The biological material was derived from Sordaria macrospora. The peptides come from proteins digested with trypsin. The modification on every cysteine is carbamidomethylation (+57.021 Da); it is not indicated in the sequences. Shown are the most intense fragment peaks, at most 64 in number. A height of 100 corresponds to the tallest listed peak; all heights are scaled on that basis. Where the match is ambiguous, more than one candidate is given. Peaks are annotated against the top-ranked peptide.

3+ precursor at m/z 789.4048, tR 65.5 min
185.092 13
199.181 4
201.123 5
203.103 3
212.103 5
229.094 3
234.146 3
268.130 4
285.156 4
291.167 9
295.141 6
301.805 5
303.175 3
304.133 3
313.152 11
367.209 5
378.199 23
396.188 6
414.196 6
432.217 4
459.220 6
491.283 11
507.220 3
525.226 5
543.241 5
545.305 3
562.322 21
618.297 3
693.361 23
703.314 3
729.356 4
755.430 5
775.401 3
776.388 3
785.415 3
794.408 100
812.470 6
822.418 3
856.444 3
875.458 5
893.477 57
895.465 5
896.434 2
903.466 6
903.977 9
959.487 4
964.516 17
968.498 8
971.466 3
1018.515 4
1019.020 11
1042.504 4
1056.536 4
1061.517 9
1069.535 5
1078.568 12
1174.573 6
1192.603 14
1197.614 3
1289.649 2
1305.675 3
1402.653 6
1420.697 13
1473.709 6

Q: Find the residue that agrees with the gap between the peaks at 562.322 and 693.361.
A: Gap of 131.039 observed, consistent with residue mass 131.040 for methionine (M).

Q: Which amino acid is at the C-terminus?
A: K, that is, lysine.

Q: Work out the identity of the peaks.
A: y2 at 234.146, y3 at 291.167, y4 at 378.199, y5 at 491.283, y6 at 562.322, y7 at 693.361, y8 at 794.408, y9 at 893.477, y10 at 964.516, y11 at 1078.568, y12 at 1192.603, y13 at 1305.675, y14 at 1420.697, y18(2+) at 903.466, y20(2+) at 1018.515, b5 at 432.217, b11 at 1061.517, b12 at 1174.573, b14 at 1402.653, b15 at 1473.709, y8-18 at 776.388, y9-18 at 875.458, y19-17(2+) at 959.487, b3-18 at 212.103, b4-18 at 313.152, b5-18 at 414.196, b6-18 at 543.241, TT-18 internal at 185.092, SL internal at 201.123, TT internal at 203.103, NN internal at 229.094, NAV internal at 285.156, TMA internal at 304.133

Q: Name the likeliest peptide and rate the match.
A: AGTTTEGSLKDLNNAVTMALSGSK
Est. probability: 0.99
Alternative assignments: none